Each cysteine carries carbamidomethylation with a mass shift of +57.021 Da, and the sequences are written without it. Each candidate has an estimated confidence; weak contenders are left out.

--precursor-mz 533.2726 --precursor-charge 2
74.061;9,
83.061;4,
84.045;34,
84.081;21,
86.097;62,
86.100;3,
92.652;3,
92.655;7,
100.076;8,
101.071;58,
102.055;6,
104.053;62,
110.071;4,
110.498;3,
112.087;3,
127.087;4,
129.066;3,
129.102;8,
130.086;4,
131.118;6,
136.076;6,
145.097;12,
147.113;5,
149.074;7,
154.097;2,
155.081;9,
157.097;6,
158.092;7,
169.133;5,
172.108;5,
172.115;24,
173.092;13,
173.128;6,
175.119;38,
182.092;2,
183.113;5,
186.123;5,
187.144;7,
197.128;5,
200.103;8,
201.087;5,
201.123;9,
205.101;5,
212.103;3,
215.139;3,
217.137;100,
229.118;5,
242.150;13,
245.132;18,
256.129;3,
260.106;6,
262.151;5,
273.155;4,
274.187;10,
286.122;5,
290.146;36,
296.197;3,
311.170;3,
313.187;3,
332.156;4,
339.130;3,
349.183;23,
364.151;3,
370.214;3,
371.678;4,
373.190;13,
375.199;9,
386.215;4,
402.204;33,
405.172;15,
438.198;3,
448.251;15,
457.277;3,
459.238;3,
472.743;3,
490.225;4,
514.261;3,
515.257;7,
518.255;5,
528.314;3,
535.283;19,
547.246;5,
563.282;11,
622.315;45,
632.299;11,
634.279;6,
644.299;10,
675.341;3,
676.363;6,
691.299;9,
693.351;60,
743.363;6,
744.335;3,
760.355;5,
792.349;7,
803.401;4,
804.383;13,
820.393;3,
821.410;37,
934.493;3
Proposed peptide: MLQASSVSSR, probability 0.99
Mods: none
Chemical formula: C42H76N14O16S
Monoisotopic mass: 1064.5284 Da
Precursor mass error: +2.1 ppm
Intensity explained: 59%
Cleavages seen: 9 of 9
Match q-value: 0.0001
Source protein: Desmoplakin b (LOC115591463, A0A671W225)
Residues: 4606-4615
Order taken from the database: none
Annotation: 175.119 y1+ | 262.151 y2+ | 349.183 y3+ | 448.251 y4+ | 535.283 y5+ | 622.315 y6+ | 693.351 y7+ | 821.410 y8+ | 934.493 y9+ | 245.132 b2+ | 373.190 b3+ | 158.092 y1-NH3+ | 332.156 y3-NH3+ | 518.255 y5-NH3+ | 675.341 y7-H2O+ | 803.401 y8-H2O+ | 402.204 y8-H2O++ | 459.238 y9-NH3++ | 217.137 a2+ | 172.108 internal QA-CO | 200.103 internal QA | 242.150 internal LQ | 313.187 internal LQA | 84.045 immonium Q-NH3 | 86.097 immonium L/I | 101.071 immonium Q | 104.053 immonium M | 112.087 immonium R-NH3
Likely co-fragmented peptide: KAEYALQTGSGDAER (3+, m/z 532.59): 375.199 y3+ | 490.225 y4+ | 547.246 y5+ | 563.282 b5+ | 634.279 y6+ | 676.363 b6+ | 691.299 y7+ | 792.349 y8+

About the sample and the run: Taxon: Sparus aurata. Conditions of this sample: material: skin mucus; treatment: hypoxia. Digestion of the proteins employed trypsin. The mass spectrometer was Q Exactive.